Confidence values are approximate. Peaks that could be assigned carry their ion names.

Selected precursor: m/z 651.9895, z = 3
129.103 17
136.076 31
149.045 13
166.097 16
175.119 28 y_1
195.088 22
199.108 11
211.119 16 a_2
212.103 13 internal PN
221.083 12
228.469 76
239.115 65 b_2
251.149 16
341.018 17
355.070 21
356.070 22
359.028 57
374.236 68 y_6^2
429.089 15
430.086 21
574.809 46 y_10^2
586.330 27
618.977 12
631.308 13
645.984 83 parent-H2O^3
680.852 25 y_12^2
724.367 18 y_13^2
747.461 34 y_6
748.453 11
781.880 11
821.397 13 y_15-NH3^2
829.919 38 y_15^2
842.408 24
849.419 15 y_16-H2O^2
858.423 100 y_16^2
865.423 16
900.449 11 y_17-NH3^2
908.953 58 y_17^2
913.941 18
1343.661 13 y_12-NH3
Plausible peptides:
1) HTGPNSPDTANDGFVRLR | 90%
Modifications: none
Elemental formula: C82H128N28O28
Calculated monoisotopic mass: 1952.9453 Da
Bond coverage: 8 of 17
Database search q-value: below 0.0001
Measured neutral mass: 1952.947 Da
Order not fixed by the main ion series: P4-N5, P7-D8, T9-D12, G13-L17

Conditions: The sample was obtained from Homo sapiens. Conditions of this sample: strain: HEK-293T; material: nuclear extract; extract: mNeonGreen-Trap immunoprecipitation. The enzyme used for digestion was trypsin. Spectra from Orbitrap Exploris 480, fragmentation method HCD.